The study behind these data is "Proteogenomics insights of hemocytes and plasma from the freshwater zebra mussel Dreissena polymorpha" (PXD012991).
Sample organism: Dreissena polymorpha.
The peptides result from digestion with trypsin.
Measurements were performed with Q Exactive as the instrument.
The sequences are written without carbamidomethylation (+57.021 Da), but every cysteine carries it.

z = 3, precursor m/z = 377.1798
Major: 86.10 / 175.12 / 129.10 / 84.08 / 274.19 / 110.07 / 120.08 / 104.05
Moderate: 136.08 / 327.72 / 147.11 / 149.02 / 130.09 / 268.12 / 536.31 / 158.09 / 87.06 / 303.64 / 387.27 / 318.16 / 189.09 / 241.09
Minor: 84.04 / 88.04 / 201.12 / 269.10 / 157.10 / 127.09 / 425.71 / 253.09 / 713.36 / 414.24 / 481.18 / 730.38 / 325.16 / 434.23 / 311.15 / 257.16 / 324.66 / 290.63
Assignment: MMHDNNLVR
Estimated confidence: 99%
Other candidates: none in contention
Modifications: none | Molecular formula: C45H76N16O14S2 | Precursor error: +0.7 ppm | Bond coverage: 5 of 8 | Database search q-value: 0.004 | Protein: Cation-transporting P-type ATPase N-terminal domain-containing protein (DPMN_121501, A0A9D4JTL6) | Species: Dreissena polymorpha | Neutral mass: 1128.518 Da
Fragment annotation:
86.10,immonium L/I
175.12,y1
274.19,y2
110.07,immonium H
104.05,immonium M
158.09,y1-17
87.06,immonium N
387.27,y3
88.04,immonium D
425.71,y7-17(2+)
253.09,HD internal
713.36,y6-17
481.18,HDNN internal
730.38,y6
434.23,y7(2+)
257.16,y2-17